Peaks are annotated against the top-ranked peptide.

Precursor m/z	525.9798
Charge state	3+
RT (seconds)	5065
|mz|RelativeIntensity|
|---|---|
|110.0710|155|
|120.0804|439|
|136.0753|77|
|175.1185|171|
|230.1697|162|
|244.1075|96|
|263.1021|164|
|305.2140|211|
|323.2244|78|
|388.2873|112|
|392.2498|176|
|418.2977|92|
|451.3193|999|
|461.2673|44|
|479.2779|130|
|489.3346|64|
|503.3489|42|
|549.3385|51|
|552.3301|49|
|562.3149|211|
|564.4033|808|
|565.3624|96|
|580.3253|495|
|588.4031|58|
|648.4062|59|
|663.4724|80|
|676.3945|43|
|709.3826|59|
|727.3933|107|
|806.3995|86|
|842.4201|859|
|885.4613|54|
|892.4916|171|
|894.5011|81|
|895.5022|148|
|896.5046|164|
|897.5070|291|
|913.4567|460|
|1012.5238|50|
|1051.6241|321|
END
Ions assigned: 451.3193 y1+, 564.4033 y2+, 663.4724 y3+, 392.2498 b1+, 479.2779 b2+, 580.3253 b3+, 727.3933 b4+, 842.4201 b5+, 913.4567 b6+, 1012.5238 b7+, 461.2673 b2-H2O+, 562.3149 b3-H2O+, 709.3826 b4-H2O+, 552.3301 a3+, 885.4613 a6+, 263.1021 int FD, 120.0804 immonium F, 305.2140 tag ion
What it could be:
* (+304.21)-SSTFDAVLK(+304.21) (secure)
Elemental formula: C59[13C]14H120N12[15N]4O21 | Precursor error: +0.7 ppm | Bond coverage: 8 of 8 | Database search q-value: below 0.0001

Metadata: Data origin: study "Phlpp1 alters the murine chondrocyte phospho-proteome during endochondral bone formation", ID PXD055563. The sample was obtained from Mus musculus. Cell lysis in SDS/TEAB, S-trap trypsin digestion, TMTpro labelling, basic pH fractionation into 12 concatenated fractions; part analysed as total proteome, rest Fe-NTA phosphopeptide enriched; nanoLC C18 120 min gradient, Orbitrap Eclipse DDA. Recorded for this sample: material: chondrocytes; extract: total protein (unenriched); fraction: 09. The enzyme used for digestion was trypsin.